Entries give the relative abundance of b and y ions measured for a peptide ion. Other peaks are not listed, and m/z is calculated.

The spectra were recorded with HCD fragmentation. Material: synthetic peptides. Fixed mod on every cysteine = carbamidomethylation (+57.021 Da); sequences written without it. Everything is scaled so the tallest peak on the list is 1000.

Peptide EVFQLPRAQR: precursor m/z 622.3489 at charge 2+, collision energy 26
175.119 / 774 (y1)
229.118 / 290 (b2)
374.215 / 161 (y3)
504.245 / 226 (b4)
508.293 / 387 (y8++)
557.828 / 1000 (y9++)
617.329 / 226 (b5)
627.369 / 387 (y5)
740.453 / 161 (y6)
870.483 / 129 (b7)
1069.579 / 677 (b9)

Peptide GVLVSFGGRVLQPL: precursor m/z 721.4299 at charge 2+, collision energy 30
132.102 / 40 (y1)
157.097 / 70 (b2)
229.155 / 1000 (y2)
270.181 / 380 (b3)
357.213 / 70 (y3)
369.250 / 60 (b4)
456.282 / 20 (b5)
717.393 / 20 (b8)
782.488 / 40 (y7)
839.510 / 180 (y8)
873.494 / 30 (b9)
972.562 / 40 (b10)
986.578 / 140 (y9)
1073.610 / 370 (y10)
1085.647 / 130 (b11)
1172.679 / 80 (y11)
1213.705 / 500 (b12)

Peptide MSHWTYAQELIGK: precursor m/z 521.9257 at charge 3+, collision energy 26
147.113 / 210 (y1)
204.134 / 620 (y2)
317.218 / 380 (y3)
344.205 / 150 (y6++)
356.139 / 70 (b3)
379.724 / 130 (y7++)
403.668 / 170 (b6++)
430.302 / 540 (y4)
439.187 / 150 (b7++)
542.218 / 130 (b4)
559.345 / 1000 (y5)
567.737 / 140 (b9++)
624.279 / 50 (b10++)
643.266 / 480 (b5)
673.349 / 60 (y11++)
687.404 / 950 (y6)
716.865 / 210 (y12++)
758.441 / 640 (y7)
806.329 / 380 (b6)
877.366 / 450 (b7)
921.504 / 60 (y8)
1005.425 / 70 (b8)
1134.467 / 130 (b9)

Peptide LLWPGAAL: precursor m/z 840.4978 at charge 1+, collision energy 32
203.139 / 20 (y2)
227.175 / 40 (b2)
274.176 / 20 (y3)
331.198 / 20 (y4)
413.255 / 30 (b3)
428.250 / 1000 (y5)
510.307 / 20 (b4)
614.330 / 220 (y6)
638.366 / 30 (b6)
709.403 / 30 (b7)
727.414 / 20 (y7)

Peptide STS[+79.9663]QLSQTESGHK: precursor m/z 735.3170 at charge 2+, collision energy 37
147.113 / 50 (y1)
189.087 / 140 (b2)
284.172 / 140 (y2)
341.193 / 100 (y3)
356.085 / 10 (b3)
428.225 / 230 (y4)
437.207 / 30 (y8++)
484.144 / 20 (b4)
493.749 / 20 (y9++)
557.268 / 110 (y5)
597.228 / 10 (b5)
658.315 / 290 (y6)
786.374 / 150 (y7)
873.406 / 1000 (y8)
986.490 / 350 (y9)
1114.549 / 50 (y10)

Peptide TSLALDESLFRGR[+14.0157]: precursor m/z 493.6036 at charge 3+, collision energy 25
189.087 / 140 (b2)
302.171 / 40 (b3)
373.208 / 40 (b4)
375.224 / 30 (y6++)
439.746 / 100 (y7++)
497.259 / 180 (y8++)
553.801 / 480 (y9++)
589.320 / 1000 (y10++)
645.862 / 900 (y11++)
689.378 / 290 (y12++)

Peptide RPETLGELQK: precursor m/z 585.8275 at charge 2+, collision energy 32
147.113 / 375 (y1)
254.161 / 83 (b2)
275.171 / 167 (y2)
383.204 / 62 (b3)
388.255 / 146 (y3)
392.203 / 104 (b7++)
448.745 / 42 (b8++)
484.251 / 42 (b4)
574.320 / 42 (y5)
597.336 / 104 (b5)
654.357 / 146 (b6)
783.400 / 1000 (b7)
788.451 / 42 (y7)
896.484 / 583 (b8)
1014.547 / 62 (y9)
1024.542 / 396 (b9)

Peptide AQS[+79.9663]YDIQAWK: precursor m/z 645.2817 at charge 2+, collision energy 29
147.113 / 550 (y1)
200.103 / 1000 (b2)
333.192 / 600 (y2)
367.101 / 160 (b3)
404.229 / 650 (y3)
532.288 / 600 (y4)
609.763 / 110 (y9++)
758.276 / 50 (b6)
760.399 / 640 (y6)
923.462 / 770 (y7)
1090.460 / 810 (y8)

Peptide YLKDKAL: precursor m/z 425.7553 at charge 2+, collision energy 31
132.102 / 290 (y1)
203.139 / 60 (y2)
277.155 / 110 (b2)
287.682 / 80 (y5++)
331.234 / 210 (y3)
344.224 / 150 (y6++)
360.208 / 100 (b6++)
446.261 / 310 (y4)
520.277 / 60 (b4)
574.356 / 1000 (y5)
648.372 / 40 (b5)
687.440 / 360 (y6)
719.409 / 130 (b6)